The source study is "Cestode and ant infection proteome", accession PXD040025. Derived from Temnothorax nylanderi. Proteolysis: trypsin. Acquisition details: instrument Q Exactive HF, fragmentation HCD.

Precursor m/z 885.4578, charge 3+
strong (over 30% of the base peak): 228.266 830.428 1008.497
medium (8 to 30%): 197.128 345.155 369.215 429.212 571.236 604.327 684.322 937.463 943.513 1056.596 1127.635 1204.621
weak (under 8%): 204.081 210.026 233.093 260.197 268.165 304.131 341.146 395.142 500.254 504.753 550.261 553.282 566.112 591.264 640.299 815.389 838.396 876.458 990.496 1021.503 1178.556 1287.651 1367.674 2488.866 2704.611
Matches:
1. GPLTPDEGAVAPVYC(+57.02)ALLPENTEIK, 0.90
Modifications: carbamidomethylation on C15
Calculated monoisotopic mass: 2653.3309 Da
Share of listed intensity explained: 68%
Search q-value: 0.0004
Source protein: carbonyl reductase (NADPH) (DBV15_11089, A0A4S2JD03)
Location: 236-260
Neutral mass: 2653.352 Da
Order not fixed by the main ion series: G1-L3, P5-A9, P12-V13, P19-E20, N21-E23, I24-K25
What each peak is:
int(PV)	197.128
y2	260.197
b3	268.165
int(PEN)	341.146
b4	369.215
int(PENTE)	571.236
int(PVYC(+57.02)A)	591.264
y5	604.327
int(PENTEI)	684.322
y7	830.428
b9	838.396
b10	937.463
y8	943.513
b11-H2O	990.496
b11	1008.497
y9	1056.596
y10	1127.635
b13	1204.621
y11	1287.651
b14	1367.674